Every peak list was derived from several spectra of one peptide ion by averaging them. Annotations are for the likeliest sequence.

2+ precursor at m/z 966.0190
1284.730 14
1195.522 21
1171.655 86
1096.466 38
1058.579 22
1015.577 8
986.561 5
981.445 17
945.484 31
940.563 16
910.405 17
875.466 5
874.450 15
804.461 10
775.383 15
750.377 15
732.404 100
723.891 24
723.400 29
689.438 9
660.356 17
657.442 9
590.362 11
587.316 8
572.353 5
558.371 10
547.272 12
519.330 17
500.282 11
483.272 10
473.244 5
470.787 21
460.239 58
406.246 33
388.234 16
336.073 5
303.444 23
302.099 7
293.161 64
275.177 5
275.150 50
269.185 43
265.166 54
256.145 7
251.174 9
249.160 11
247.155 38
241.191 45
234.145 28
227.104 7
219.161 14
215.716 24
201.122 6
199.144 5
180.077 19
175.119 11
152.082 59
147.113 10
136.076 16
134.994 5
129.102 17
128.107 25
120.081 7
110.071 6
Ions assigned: 110.071: imm(H), 129.102: y(1)-H2O, 136.076: imm(Y), 147.113: y(1), 234.145: y(2), 460.239: y(4), 473.244: y(9) 2+, 547.272: y(5), 660.356: y(6), 775.383: y(7), 874.450: y(8), 875.466: y(8) M+1, 945.484: y(9), 986.561: b(8), 1058.579: y(10), 1171.655: y(11), 1284.730: y(12)
Best hit: M(+15.99)AYKHILIAVDLSPESK
Confidence in the match: secure
Calculated monoisotopic mass: 1930.0234 Da | Intensity explained: 27% | Taxon: Escherichia coli | Order taken from the database: M1-H5, P14-E15

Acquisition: Sample from Escherichia coli. Dissociation method: HCD.